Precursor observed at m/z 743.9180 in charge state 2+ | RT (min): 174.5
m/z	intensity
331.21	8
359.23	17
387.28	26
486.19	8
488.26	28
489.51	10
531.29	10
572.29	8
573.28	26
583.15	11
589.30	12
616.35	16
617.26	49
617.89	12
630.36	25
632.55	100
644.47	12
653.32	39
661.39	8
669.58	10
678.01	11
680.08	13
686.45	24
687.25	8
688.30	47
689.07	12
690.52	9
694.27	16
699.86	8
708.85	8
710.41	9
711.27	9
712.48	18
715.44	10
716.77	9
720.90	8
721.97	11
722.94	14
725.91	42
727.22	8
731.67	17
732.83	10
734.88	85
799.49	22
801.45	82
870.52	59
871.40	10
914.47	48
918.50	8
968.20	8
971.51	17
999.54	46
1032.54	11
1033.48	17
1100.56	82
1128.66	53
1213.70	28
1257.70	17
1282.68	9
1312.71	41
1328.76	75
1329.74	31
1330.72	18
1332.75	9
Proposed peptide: [+229.1629]-EEEALLGEIVR 99%
Monoisotopic mass: 1485.8242 Da
Precursor mass error: -1.8 ppm
Bonds covered: 10 of 10
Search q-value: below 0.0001
Source protein: Ras-interacting protein 1 (Rasip1, A0A8L2QHS0)
Species: Rattus norvegicus
Measured neutral mass: 1485.821 Da
Residues whose order the peaks leave open: none
Matched peaks:
- parent-18^2, 734.88
- b5, 801.45
- b8, 1100.56
- y8, 870.52
- y10, 1128.66
- b3, 617.26
- b6, 914.47
- b4, 688.30
- y9, 999.54
- b10, 1312.71
- b2, 488.26
- b9, 1213.70
- y5, 573.28
- y3, 387.28
- y6, 686.45
- y7, 799.49
- b1, 359.23
- b7, 971.51
- a3, 589.30
- y8 M+1, 871.40
- a1, 331.21
- y6 M+1, 687.25

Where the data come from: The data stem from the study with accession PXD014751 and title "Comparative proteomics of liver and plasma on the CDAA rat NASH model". Source organism: Rattus norvegicus. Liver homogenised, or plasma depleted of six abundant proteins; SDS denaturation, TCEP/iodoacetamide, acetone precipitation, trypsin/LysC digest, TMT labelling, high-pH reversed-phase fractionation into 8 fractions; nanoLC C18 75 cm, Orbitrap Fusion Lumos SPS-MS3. Conditions of this sample: strain: Han Wistar (RjHan:WI); time: 12 weeks on diet; diet: CDAA and CSAA animals mixed in one TMT plex. Digestion: trypsin. The instrument in this experiment was Orbitrap Fusion Lumos; ions were fragmented by CID. Fragment masses are of low resolution, good to about 0.5 m/z.